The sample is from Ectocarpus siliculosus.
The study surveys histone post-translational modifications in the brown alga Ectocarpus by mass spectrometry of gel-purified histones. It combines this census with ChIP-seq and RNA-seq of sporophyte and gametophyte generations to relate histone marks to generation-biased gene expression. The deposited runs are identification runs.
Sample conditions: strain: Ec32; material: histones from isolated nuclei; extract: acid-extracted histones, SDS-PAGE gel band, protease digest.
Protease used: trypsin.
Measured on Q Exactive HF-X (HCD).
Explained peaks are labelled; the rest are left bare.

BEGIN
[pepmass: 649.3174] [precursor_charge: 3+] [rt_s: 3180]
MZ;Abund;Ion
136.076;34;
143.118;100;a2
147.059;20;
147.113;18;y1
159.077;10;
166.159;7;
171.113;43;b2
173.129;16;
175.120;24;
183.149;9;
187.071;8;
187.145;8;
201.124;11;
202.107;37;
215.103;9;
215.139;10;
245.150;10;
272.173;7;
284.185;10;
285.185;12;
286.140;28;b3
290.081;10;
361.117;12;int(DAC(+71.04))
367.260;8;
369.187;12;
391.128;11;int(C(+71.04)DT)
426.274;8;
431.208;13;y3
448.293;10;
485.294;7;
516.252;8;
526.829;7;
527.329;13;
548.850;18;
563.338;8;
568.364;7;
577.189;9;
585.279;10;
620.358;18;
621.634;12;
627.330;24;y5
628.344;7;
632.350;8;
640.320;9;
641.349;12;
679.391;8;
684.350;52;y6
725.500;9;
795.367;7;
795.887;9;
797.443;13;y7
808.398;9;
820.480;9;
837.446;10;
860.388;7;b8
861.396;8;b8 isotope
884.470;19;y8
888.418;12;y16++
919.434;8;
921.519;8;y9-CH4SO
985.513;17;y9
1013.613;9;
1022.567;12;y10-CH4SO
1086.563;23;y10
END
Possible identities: {"AVDAC(+71.04)DTLTTSLGPVM(+15.99)HK": "60%", "AVDAC(+71.04)DTLTTSLGPVMH(+15.99)K": "5%"}
Neutral mass: 1944.930 Da